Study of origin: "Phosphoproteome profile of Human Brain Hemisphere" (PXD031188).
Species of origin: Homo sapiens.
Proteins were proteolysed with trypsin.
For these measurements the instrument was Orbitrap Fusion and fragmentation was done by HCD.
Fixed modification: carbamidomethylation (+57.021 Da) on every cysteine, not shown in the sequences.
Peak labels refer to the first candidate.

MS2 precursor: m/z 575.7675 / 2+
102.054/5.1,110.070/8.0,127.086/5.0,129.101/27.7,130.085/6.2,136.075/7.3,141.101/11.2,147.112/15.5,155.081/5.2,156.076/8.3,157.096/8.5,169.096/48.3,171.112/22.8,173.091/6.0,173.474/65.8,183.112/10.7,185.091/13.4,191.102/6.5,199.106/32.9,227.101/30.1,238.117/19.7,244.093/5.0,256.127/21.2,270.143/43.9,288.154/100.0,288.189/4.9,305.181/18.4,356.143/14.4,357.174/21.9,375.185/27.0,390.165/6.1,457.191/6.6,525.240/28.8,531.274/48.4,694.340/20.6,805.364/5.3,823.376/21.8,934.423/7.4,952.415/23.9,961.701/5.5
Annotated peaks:
- y1, 147.112
- y3, 305.181
- y5, 531.274
- y6, 694.340
- y7, 823.376
- y8, 952.415
- y9²⁺, 525.240
- b2, 199.106
- b4, 457.191
- y1-H2O, 129.101
- y1-NH3, 130.085
- y3-NH3, 288.154
- y7-H2O, 805.364
- a2, 171.112
- PE internal, 227.101
- PEE internal, 356.143
- EYP internal, 390.165
- E immonium, 102.054
- Y immonium, 136.075
Suggested sequence: TPEEYPESAK (99%)
Modifications: none | Monoisotopic mass: 1149.5190 Da | Precursor error: +1.3 ppm | Share of listed intensity explained: 56% | Backbone bonds with an ion: 7 of 9 | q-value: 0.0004 | Source protein: N(G),N(G)-dimethylarginine dimethylaminohydrolase 1 (DDAH1, O94760) | Organism: Homo sapiens | Precursor neutral mass: 1149.520 Da